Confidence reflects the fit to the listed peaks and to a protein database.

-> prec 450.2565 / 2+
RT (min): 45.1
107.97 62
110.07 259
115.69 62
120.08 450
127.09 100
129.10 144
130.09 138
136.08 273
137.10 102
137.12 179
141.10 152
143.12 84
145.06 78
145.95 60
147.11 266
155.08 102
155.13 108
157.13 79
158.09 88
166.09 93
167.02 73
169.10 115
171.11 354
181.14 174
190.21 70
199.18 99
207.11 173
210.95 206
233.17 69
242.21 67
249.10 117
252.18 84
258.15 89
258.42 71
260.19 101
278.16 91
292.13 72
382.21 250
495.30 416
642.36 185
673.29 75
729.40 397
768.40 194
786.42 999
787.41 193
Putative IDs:
#1 IGSFLSNR[Label:13C(6)] - near certain, 99%
PTMs: a heavy SILAC label on R8
Molecular formula: C33[13C]6H64N12O12
Monoisotopic mass: 898.4968 Da
Precursor error: +1.8 ppm
Cleavages seen: 6 of 7
From protein: Centrosomal protein 43 (CEP43, O95684)
Protein's organism: Homo sapiens
Observed mass: 898.498 Da
Order not shown by the fragments: S6-N7
Identified fragments: 181.14 y1, 382.21 y3, 495.30 y4, 642.36 y5, 729.40 y6, 786.42 y7, 171.11 b2, 258.15 b3, 278.16 y2-NH3, 143.12 a2, 145.06 int GS, 292.13 int GSF, 120.08 imm. F

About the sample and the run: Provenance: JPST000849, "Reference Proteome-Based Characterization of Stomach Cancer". The material is from Homo sapiens. Sample conditions: strain: SNU-1; material: cells; health: stomach cancer; fraction: fraction 7. Proteins were cut into peptides with trypsin. Instrument and fragmentation method: Q Exactive, HCD.